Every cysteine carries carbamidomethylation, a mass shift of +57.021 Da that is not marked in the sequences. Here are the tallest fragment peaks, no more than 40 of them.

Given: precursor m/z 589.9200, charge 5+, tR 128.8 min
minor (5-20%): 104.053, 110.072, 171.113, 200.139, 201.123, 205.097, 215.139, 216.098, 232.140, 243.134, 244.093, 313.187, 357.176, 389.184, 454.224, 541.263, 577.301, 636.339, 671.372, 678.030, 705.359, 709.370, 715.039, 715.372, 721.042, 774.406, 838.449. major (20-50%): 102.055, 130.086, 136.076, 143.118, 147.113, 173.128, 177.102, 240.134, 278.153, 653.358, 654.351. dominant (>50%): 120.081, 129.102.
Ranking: {"QKVDSLLENLEKIEKEQSKQAVEMK at M+1": 0.90}
Modifications: none; Formula: C126H218N34O44S; Theoretical neutral mass: 2943.5587 Da; Explained intensity: 76%; Species: Homo sapiens
Annotated peaks: y1 (147.113); y2 (278.153); y5 (577.301); y6 (705.359); y13^2+ (774.406); y14^2+ (838.449); y17^3+ (678.030); y18^3+ (721.042); b6 (671.372); y1-H2O (129.102); y1-NH3 (130.086); y3-H2O (389.184); b2-NH3 (240.134); b2-H2O^2+ (120.081); b4-NH3 (454.224); b5-NH3 (541.263); b6-NH3 (654.351); AV-CO internal (143.118); AV internal (171.113); SL-CO internal (173.128); SL internal (201.123); LE-CO internal (215.139); QS internal (216.098); LE internal (243.134); EN internal (244.093); LEN internal (357.176); imm E (102.055); imm M (104.053)

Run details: Source organism: Homo sapiens. Sample details: material: peripheral blood mononuclear cells; treatment: inflammatory stimulation; extract: nuclear proteins; method: Q Exactive LC-MS/MS. Proteolytic enzyme: trypsin. The fragments were produced by HCD.